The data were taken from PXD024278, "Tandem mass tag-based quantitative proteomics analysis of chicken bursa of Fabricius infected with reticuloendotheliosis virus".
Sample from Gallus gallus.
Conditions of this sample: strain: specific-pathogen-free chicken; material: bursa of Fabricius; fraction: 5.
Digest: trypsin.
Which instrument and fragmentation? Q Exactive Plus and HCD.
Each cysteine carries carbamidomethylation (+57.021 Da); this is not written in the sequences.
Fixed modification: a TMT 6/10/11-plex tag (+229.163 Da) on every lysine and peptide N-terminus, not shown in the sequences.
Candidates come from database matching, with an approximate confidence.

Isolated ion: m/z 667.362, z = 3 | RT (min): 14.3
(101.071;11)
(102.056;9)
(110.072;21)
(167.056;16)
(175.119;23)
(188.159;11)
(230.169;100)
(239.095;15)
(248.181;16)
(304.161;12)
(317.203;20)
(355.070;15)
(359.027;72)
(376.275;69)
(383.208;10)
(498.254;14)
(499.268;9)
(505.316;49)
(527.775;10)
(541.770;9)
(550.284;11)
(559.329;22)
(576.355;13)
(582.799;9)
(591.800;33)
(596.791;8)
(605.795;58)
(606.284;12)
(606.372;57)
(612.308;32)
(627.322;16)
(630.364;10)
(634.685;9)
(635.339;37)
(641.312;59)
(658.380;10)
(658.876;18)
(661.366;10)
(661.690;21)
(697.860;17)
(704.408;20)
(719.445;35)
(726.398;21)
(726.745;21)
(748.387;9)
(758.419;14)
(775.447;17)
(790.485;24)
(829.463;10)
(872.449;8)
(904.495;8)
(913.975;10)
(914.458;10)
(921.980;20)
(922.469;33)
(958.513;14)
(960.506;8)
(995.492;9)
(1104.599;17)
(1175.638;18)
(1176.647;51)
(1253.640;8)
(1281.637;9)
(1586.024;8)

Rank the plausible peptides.
SRYETESQALTEK
P(correct): 0.99

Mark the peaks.
101.07: immonium Q
102.06: immonium E
230.17: tag ion
317.20: b1
376.28: y1
383.21: b4++
498.25: b6++
505.32: y2
541.77: b7++
596.79: b8-H2O++
605.80: b8++
606.37: y3
641.31: b9++
661.37: parent-H2O+++
661.69: parent-NH3+++
697.86: b10++
719.45: y4
748.39: b11++
790.49: y5
995.49: b6
1281.64: b9

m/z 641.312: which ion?
The annotation at m/z 641.312 is b9++, which stands for the first 9 residues (SRYETESQA), charge 2+.

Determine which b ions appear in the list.
b1, b4, b6, b7, b8, b9, b10 and b11.

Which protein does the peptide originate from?
BICD cargo adaptor 2 (BICD2, E1C2N3), residues 471 to 483.